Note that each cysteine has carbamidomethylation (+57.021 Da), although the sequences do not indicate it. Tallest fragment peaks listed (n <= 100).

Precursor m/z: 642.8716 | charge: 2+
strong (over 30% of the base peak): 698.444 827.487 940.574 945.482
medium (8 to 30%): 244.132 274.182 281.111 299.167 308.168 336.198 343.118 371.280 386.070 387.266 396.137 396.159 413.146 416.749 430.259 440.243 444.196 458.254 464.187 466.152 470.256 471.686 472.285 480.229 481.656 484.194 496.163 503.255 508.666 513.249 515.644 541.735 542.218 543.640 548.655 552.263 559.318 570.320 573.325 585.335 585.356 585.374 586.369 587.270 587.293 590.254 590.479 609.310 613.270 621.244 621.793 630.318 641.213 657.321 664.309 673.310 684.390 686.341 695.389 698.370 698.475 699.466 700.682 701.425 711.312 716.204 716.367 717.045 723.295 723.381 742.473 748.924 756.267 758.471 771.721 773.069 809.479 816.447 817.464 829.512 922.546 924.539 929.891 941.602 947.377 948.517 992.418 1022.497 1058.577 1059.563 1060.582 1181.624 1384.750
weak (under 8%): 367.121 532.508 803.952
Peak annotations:
| m/z | ion |
|---|---|
| 274.182 | y2 |
| 472.285 | y4 |
| 585.374 | y5 |
| 698.444 | y6 |
| 827.487 | y7 |
| 940.574 | y8 |
| 458.254 | b5 |
| 587.293 | b6 |
| 809.479 | y7-H2O |
| 922.546 | y8-H2O |
| 440.243 | b5-H2O |
| 430.259 | a5 |
Peptide candidates:
  SSGILEILTPVR (confidence 0.99)
Modified residues: none
Calculated monoisotopic mass: 1283.7449 Da
Precursor mass error: -12.6 ppm
Bond coverage: 6 of 11
Order not fixed by the main ion series: S1-I4, T9-P10, V11-R12

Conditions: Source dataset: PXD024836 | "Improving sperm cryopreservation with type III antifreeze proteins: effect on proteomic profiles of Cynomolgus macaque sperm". Sample details: organism: Macaca fascicularis; material: sperm. Protease used: trypsin. What were the spectra measured on? timsTOF Pro.